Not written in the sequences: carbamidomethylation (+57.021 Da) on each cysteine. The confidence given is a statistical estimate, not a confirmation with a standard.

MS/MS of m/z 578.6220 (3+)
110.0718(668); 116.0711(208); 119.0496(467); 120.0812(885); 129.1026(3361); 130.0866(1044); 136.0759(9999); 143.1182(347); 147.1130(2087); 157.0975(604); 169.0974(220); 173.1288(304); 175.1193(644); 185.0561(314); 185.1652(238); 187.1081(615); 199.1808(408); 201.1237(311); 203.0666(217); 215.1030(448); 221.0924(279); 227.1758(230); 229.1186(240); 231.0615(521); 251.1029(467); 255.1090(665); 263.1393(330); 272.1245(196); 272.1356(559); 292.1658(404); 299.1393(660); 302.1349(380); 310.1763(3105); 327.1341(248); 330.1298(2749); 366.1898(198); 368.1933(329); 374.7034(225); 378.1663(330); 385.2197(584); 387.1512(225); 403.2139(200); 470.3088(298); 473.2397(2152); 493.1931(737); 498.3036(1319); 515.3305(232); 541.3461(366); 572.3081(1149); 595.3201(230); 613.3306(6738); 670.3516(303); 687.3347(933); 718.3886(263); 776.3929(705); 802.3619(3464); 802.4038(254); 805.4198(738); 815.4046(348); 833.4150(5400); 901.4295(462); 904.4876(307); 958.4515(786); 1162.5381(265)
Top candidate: DRLLN[+0.9840]YGVDDVYYK
Match probability: 0.99
Mods: deamidation on N5; Elemental formula: C79H116N18O26; Monoisotopic mass: 1732.8308 Da; Error: +7.7 ppm; Backbone bonds with an ion: 12 of 13; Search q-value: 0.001; Organism: Saccharomyces cerevisiae; Neutral mass: 1732.844 Da; Order taken from the database: D1-R2
Matched peaks:
110.0718(668) [?]; 116.0711(208) [?]; 119.0496(467) [?]; 120.0812(885) [?]; 129.1026(3361) [y1-H2O]; 130.0866(1044) [y1-NH3]; 136.0759(9999) [immonium Y]; 143.1182(347) [?]; 147.1130(2087) [y1]; 157.0975(604) [internal GV]; 169.0974(220) [?]; 173.1288(304) [?]; 175.1193(644) [?]; 185.0561(314) [?]; 185.1652(238) [?]; 187.1081(615) [internal VD-CO]; 199.1808(408) [internal LL-CO]; 201.1237(311) [internal LN[+0.9840]-CO]; 203.0666(217) [internal DD-CO]; 215.1030(448) [internal VD]; 221.0924(279) [internal YG]; 227.1758(230) [internal LL]; 229.1186(240) [internal LN[+0.9840]]; 231.0615(521) [internal DD]; 251.1029(467) [?]; 255.1090(665) [b2-NH3]; 263.1393(330) [internal VY]; 272.1245(196) [internal GVD]; 272.1356(559) [b2]; 292.1658(404) [y2-H2O]; 299.1393(660) [internal YY-CO]; 302.1349(380) [?]; 310.1763(3105) [y2]; 327.1341(248) [internal YY]; 330.1298(2749) [internal VDD]; 366.1898(198) [?]; 368.1933(329) [b3-NH3]; 374.7034(225) [?]; 378.1663(330) [internal DVY]; 385.2197(584) [b3]; 387.1512(225) [internal GVDD]; 403.2139(200) [?]; 470.3088(298) [a4]; 473.2397(2152) [y3]; 493.1931(737) [internal DDVY]; 498.3036(1319) [b4]; 515.3305(232) [?]; 541.3461(366) [?]; 572.3081(1149) [y4]; 595.3201(230) [b5-H2O]; 613.3306(6738) [b5]; 670.3516(303) [?]; 687.3347(933) [y5]; 718.3886(263) [?]; 776.3929(705) [b6]; 802.3619(3464) [y6]; 802.4038(254) [?]; 805.4198(738) [a7]; 815.4046(348) [b7-H2O]; 833.4150(5400) [b7]; 901.4295(462) [y7]; 904.4876(307) [?]; 958.4515(786) [y8]; 1162.5381(265) [b10]

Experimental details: Sample conditions: material: painting ground layer (canvas). Digestion protease: trypsin. Mass spectrometer: Q Exactive HF. Fragmentation method: HCD.